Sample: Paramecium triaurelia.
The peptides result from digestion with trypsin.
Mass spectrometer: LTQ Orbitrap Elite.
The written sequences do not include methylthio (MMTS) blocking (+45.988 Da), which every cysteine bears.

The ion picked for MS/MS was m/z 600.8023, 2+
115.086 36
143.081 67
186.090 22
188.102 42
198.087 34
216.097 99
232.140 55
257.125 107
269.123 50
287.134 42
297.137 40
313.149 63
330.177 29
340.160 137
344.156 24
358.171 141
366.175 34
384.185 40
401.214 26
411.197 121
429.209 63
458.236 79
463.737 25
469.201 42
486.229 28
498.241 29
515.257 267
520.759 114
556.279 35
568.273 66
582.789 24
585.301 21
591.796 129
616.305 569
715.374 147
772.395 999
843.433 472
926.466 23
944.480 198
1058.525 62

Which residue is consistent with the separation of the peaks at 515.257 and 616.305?
They sit 101.048 apart, and that matches threonine (T) (residue mass 101.048).

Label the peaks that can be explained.
115.086 is a2; 143.081 is b2; 188.102 is int NT-28; 198.087 is int NT-18; 216.097 is int NT; 232.140 is y2; 257.125 is b3; 269.123 is int ANT-18; 287.134 is int ANT; 330.177 is a4; 340.160 is b4-18; 344.156 is y3-17; 358.171 is b4; 401.214 is a5; 411.197 is b5-18; 429.209 is b5; 458.236 is y4; 463.737 is y10-18(2+); 469.201 is b6-17; 486.229 is b6; 515.257 is y5; 520.759 is y11-18(2+); 556.279 is y12-18(2+); 568.273 is b7-17; 585.301 is b7; 591.796 is precursor-18(2+); 616.305 is y6; 715.374 is y7; 772.395 is y8; 843.433 is y9; 926.466 is y10-18; 944.480 is y10; 1058.525 is y11

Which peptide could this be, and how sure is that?
  AANTAGVTGPEGR: 99%

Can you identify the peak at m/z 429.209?
The peak at m/z 429.209 is b5: the first 5 residues (AANTA), charge 1+.

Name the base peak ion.
That peak, m/z 772.395, is y8: the last 8 residues (GVTGPEGR), charge 1+.

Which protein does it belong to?
40S ribosomal protein S3 (POCTA_138.1.T0770093, A0A8S1W0C8, Paramecium octaurelia), residues 54 to 66; it is shared, with other genes numbering 2.

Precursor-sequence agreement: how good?
+0.5 ppm, based on a calculated m/z of 600.8020.